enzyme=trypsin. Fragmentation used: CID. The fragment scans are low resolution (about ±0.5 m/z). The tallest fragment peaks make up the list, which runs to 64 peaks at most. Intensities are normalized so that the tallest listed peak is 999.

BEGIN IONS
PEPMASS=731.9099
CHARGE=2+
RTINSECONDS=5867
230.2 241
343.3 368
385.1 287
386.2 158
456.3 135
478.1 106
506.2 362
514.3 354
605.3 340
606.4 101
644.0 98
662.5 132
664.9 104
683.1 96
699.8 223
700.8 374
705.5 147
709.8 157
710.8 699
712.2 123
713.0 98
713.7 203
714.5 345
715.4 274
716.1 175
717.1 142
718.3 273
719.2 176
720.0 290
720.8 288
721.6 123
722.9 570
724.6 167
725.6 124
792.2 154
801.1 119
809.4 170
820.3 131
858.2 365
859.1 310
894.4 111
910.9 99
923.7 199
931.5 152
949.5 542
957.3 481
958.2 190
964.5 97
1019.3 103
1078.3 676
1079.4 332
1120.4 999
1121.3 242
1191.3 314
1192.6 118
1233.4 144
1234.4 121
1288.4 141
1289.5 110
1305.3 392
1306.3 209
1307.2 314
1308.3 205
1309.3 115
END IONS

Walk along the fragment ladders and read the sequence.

Precursor m/z 731.9099, charge 2+, neutral mass 1461.805 Da.

y ladder, starting at 19.018 for water plus a proton, read from the C-terminus:
y? 385.1: +366.1 = an open gap
y? 514.3: +129.2 = E
y? 801.1: +286.8 = possibly M + R, or T + W (order not shown)
y? 858.2: +57.1 = G
y? 957.3: +99.1 = V
y? 1120.4: +163.1 = Y
Going from the last y ion to the whole peptide (MH+): 342.4 = L/I with the terminal +229.16

Starting from a proton (1.007), the b series reads from the N-terminus:
b1 343.3: +342.3 = L/I with the terminal +229.16
b2 506.2: +162.9 = Y
b3 605.3: +99.1 = V
b4 662.5: +57.2 = G
b6 820.3: +157.8 = possibly A + S, or G + T (order not shown)
b7 949.5: +129.2 = E
b8 1078.3: +128.8 = E
b9 1191.3: +113.0 = L/I
Remaining mass between the last b ion and MH+ - H2O: 253.5 = possibly P + R (order not shown)

The steps fix [TMT6plex]-LYVG[gap 157.8]EEL[gap 253.5], where a mass stands for residues that they leave open. Read L as L or I.

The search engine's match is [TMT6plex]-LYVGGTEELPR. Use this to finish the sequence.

- GT: calculated 158.069, observed 157.8
- PR: calculated 253.154, observed 253.5
Calculated mass 1461.803 Da; observed 1461.805 Da.

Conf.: high, 99%
What each peak is:
* 343.3 = b1
* 385.1 = y3
* 478.1 = a2
* 506.2 = b2
* 514.3 = y4
* 605.3 = b3
* 606.4 = b3 13C
* 662.5 = b4
* 722.9 = precursor-H2O^2+
* 801.1 = y7
* 820.3 = b6
* 858.2 = y8
* 931.5 = b7-H2O
* 949.5 = b7
* 957.3 = y9
* 958.2 = y9 13C
* 1078.3 = b8
* 1079.4 = b8 13C
* 1120.4 = y10
* 1121.3 = y10 13C
* 1191.3 = b9